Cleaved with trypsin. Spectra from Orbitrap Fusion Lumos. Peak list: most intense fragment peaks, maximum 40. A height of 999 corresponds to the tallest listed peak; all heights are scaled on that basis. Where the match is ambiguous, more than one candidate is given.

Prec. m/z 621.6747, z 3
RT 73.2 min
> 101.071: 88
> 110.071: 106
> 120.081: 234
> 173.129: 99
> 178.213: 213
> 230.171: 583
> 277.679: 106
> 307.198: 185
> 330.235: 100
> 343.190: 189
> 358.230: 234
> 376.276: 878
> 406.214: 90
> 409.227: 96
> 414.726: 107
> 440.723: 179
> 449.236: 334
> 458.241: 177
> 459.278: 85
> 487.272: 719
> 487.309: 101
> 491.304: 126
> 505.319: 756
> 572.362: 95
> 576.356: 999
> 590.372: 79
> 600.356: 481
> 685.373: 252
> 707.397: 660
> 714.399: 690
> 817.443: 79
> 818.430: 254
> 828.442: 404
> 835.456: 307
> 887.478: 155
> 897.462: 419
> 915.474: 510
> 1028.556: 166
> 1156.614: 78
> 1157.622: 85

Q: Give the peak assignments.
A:
m/z 376.276: y1 +K[TMT6plex]
m/z 505.319: y2 +E
m/z 576.356: y3 +A
m/z 707.397: y4 +M
m/z 835.456: y5 +Q
m/z 358.230: b1 +[TMT6plex]-Q
m/z 487.272: b2 +E
m/z 600.356: b3 +L
m/z 714.399: b4 +N
m/z 828.442: b5 +N
m/z 915.474: b6 +S
m/z 1028.556: b7 +L
m/z 1156.614: b8 +Q
m/z 487.309: y2-H2O
m/z 817.443: y5-H2O
m/z 818.430: y5-NH3
m/z 409.227: y5-H2O^2+
m/z 897.462: b6-H2O
m/z 330.235: a1
m/z 459.278: a2
m/z 572.362: a3
m/z 887.478: a6
m/z 101.071: imm(Q)
m/z 230.171: whole tag
m/z 1157.622: b8 13C

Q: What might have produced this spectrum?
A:
  [TMT6plex]-QELNNSLQMAEK[TMT6plex] (confidence 0.99)

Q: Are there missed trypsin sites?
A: Missed sites: 0.

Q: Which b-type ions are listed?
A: b1, b2, b3, b4, b5, b6, b7 and b8.

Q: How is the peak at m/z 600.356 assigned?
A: The peak at m/z 600.356 comes from b3, that is, the first 3 residues (QEL), charge 1+.

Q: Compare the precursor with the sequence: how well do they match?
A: Since the calculated m/z is 621.6731, the error works out to +2.6 ppm.